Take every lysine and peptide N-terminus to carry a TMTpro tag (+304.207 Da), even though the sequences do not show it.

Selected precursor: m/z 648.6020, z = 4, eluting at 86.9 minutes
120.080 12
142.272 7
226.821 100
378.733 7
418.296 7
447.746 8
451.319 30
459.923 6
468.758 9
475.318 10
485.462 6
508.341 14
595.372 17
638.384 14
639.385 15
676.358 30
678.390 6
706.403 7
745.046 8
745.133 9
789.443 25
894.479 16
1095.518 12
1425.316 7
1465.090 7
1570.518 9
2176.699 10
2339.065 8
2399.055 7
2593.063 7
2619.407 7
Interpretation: AGENIFADSLLVYPDSSGK (strong, 90%)
Mods: only the fixed ones
Calculated monoisotopic mass: 2590.3776 Da
Share of listed intensity explained: 35%
Bonds covered: 6 of 18
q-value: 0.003
From protein: Uncharacterized protein (Bd3529, Q6MHL2)
Species: Bdellovibrio bacteriovorus
Precursor neutral mass: 2590.379 Da
Residues the ladder does not order: A1-N4, F6-Y13, P14-S16
Peak assignments:
| m/z | ion |
|---|---|
| 120.08 | Imm-F |
| 447.75 | y6^2 |
| 451.32 | y1 |
| 508.34 | y2 |
| 595.37 | y3 |
| 676.36 | b4 |
| 789.44 | b5 |
| 894.48 | y6 |

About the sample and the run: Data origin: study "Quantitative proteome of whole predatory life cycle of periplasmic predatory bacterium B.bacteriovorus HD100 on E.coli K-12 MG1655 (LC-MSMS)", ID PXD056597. Sample: Bdellovibrio bacteriovorus HD100. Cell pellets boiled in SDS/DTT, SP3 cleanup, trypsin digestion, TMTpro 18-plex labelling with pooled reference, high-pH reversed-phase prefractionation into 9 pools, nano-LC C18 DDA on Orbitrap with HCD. The protein sample was treated with trypsin for digestion. MS instrument: Orbitrap Fusion Lumos.